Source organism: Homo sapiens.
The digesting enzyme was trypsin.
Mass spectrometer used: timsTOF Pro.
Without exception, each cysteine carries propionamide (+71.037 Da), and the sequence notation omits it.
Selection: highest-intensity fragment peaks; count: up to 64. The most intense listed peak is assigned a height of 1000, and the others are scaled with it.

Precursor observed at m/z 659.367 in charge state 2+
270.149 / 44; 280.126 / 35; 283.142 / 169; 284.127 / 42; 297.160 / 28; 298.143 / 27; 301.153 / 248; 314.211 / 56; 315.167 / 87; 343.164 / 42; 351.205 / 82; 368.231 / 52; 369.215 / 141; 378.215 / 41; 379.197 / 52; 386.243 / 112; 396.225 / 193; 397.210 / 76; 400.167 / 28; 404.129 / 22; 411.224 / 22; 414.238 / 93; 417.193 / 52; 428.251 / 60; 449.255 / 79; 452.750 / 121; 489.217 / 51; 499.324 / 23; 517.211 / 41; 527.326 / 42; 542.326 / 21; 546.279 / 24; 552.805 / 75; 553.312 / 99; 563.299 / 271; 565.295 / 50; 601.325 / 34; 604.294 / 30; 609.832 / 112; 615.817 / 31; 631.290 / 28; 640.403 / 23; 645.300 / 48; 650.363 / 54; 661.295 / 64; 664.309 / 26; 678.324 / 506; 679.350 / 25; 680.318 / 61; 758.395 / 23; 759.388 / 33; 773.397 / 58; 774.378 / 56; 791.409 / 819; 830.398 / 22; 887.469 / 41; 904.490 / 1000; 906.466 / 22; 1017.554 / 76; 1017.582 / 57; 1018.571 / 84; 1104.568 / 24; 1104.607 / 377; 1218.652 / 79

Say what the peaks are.
449.255 y(3); 563.299 y(4); 678.324 y(5); 791.409 y(6); 904.490 y(7); 452.750 y(7)++; 1017.582 y(8); 1104.607 y(9); 552.805 y(9)++; 1218.652 y(10); 609.832 y(10)++; 301.153 b(3); 414.238 b(4); 527.326 b(5); 640.403 b(6); 546.279 y(4)-NH3; 661.295 y(5)-NH3; 773.397 y(6)-H2O; 774.378 y(6)-NH3; 887.469 y(7)-NH3; 601.325 y(10)-NH3++; 283.142 b(3)-H2O; 284.127 b(3)-NH3; 396.225 b(4)-H2O; 397.210 b(4)-NH3; 386.243 a(4); 499.324 a(5); 650.363 parent-H2O++; 315.167 NSI internal; 343.164 IDN internal; 417.193 NCK internal; 428.251 NSII internal; 517.211 IDNC internal; 553.312 y(9)++ 13C

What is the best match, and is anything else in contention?
VNSIIIDNCKK
Confidence: almost certain

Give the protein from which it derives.
Adenylyl cyclase-associated protein 2 (CAP2, P40123), residues 370 to 380.

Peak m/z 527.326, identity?
Assignment for m/z 527.326: b(5), i.e. the first 5 residues (VNSII), charge 1+.